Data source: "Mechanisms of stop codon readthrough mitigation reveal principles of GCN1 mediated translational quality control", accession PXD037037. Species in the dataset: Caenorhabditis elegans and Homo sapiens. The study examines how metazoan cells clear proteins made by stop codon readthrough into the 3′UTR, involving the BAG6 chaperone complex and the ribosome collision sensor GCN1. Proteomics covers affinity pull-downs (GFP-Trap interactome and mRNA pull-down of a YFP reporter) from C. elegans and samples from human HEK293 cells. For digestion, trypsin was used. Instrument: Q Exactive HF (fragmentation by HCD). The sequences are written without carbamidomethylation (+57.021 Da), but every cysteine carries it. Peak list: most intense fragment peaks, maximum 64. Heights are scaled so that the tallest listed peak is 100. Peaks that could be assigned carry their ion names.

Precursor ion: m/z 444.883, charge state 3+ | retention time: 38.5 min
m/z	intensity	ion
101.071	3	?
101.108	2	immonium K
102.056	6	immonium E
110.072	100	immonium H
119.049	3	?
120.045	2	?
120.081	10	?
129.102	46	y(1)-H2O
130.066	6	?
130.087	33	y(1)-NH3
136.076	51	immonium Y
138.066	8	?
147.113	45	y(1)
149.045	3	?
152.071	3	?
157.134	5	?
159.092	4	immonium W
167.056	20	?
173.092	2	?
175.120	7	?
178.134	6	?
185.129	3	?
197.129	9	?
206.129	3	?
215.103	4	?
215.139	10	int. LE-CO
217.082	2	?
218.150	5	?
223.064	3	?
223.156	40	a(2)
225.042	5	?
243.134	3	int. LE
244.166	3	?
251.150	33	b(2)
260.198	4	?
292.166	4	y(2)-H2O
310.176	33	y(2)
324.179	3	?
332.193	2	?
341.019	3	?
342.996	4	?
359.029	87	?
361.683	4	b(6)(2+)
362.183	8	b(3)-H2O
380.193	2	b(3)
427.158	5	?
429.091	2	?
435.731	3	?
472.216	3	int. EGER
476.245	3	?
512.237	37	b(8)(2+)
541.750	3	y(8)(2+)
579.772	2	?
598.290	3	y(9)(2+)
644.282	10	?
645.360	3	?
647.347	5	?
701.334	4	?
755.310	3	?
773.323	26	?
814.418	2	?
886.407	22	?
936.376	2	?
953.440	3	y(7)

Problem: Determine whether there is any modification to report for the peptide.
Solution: Negative.

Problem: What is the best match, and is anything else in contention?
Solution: HLEGERWDYK, probability 0.99

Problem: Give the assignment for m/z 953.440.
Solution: mz=953.440; ion=y(7); description=the last 7 residues (GERWDYK), charge 1+

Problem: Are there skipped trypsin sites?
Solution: Count: 1. Location: after R6.

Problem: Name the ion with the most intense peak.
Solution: At m/z 110.072 the ion is immonium H, which denotes the immonium ion of histidine.